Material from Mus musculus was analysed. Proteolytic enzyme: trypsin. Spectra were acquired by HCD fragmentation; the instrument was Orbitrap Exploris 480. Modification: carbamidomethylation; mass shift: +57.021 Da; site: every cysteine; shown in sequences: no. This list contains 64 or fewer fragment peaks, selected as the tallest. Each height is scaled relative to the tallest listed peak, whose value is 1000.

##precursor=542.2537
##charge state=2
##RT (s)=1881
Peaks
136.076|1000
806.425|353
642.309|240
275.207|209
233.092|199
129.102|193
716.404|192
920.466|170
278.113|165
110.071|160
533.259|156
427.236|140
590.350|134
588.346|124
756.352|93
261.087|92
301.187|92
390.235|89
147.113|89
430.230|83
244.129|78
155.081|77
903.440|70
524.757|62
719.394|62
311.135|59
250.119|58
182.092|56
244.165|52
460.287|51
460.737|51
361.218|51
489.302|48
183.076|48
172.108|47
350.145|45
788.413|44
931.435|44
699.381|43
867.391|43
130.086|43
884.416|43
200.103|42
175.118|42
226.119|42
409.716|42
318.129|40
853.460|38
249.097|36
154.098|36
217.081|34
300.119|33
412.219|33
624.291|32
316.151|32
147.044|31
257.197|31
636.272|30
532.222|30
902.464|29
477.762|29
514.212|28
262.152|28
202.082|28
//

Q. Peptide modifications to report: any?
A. Nope.

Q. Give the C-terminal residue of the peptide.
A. Lysine (K).

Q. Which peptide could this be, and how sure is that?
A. QAQNPDEGPK (very high, 99%)

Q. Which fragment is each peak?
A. y1 +K at 147.113, y2 +P at 244.165, y3 +G at 301.187, y4 +E at 430.230, y6 +PD at 642.309, y7 +N at 756.352, y8 +Q at 884.416, b2 +QA at 200.103, y1-18 at 129.102, y1-17 at 130.086, y4-18 at 412.219, y8-17 at 867.391, b2-18 at 182.092, b2-17 at 183.076, b3-17 at 311.135, b6-18 at 636.272, a2 at 172.108
Probably co-isolated: YNSETVDKK [z=2] - y2 at 275.207, b2 at 278.113, y3 at 390.235, y4 at 489.302, y5 at 590.350, y6 at 719.394, y7 at 806.425, y8 at 920.466